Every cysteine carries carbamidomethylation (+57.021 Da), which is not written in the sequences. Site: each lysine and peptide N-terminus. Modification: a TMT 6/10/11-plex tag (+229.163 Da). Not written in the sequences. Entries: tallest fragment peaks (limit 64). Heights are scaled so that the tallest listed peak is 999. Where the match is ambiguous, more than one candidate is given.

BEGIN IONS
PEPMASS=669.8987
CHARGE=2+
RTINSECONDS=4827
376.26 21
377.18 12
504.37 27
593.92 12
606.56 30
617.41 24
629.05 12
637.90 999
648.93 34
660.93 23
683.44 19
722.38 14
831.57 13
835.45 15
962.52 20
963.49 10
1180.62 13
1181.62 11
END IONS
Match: M[+15.9949]MTILGAK
Certainty: good
Alternative assignments: none close
Mass error: +0.9 ppm
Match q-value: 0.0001
Taxon: Homo sapiens
Order not shown by the fragments: M1-I4, G6-A7
Ions assigned:
376.26: y1
504.37: y3
617.41: y4
660.93: p-H2O²⁺
722.38: b4
835.45: b5

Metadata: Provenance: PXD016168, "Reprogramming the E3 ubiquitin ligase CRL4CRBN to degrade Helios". Organism(s): Homo sapiens. Sample details: run type: fraction series; strain: Jurkat; material: cells; health: T-cell acute lymphoblastic leukemia cell line; time: 4 hours; tmt channels: vehicle (DMSO) x3, ALV1 1 µM, ALV2 1 µM; fraction: 6. Proteolysis was carried out with trypsin. Recorded with CID fragmentation (instrument: Orbitrap Fusion Lumos). Expect fragment mass errors of up to 0.5 m/z.